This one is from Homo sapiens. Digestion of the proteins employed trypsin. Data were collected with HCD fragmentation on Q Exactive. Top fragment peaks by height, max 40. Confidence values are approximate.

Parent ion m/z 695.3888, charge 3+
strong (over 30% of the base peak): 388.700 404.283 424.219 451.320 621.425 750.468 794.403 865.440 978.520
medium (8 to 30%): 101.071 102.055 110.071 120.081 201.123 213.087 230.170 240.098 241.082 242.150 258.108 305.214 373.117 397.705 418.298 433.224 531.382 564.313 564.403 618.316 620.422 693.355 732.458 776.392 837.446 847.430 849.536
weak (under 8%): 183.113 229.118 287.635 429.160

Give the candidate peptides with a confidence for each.
(tmtpro)-VC(cam)ETALQEVEGLK(tmtpro), confident

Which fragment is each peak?
* 451.320 = y1
* 564.403 = y2
* 621.425 = y3
* 750.468 = y4
* 849.536 = y5
* 404.283 = b1
* 564.313 = b2
* 693.355 = b3
* 794.403 = b4
* 865.440 = b5
* 978.520 = b6
* 732.458 = y4-H2O
* 776.392 = b4-H2O
* 847.430 = b5-H2O
* 837.446 = a5
* 201.123 = int EV-CO
* 229.118 = int EV
* 240.098 = int QE-H2O
* 242.150 = int LQ
* 258.108 = int QE
* 101.071 = immonium Q
* 102.055 = immonium E
* 305.214 = tag ion

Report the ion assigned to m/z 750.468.
Ion y4 is the peak at m/z 750.468: the last 4 residues (EGLK), charge 1+.

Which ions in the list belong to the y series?
y1, y2, y3, y4 and y5.

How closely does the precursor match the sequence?
Calc. m/z 695.3900, error -1.7 ppm.

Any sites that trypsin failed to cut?
No missed sites.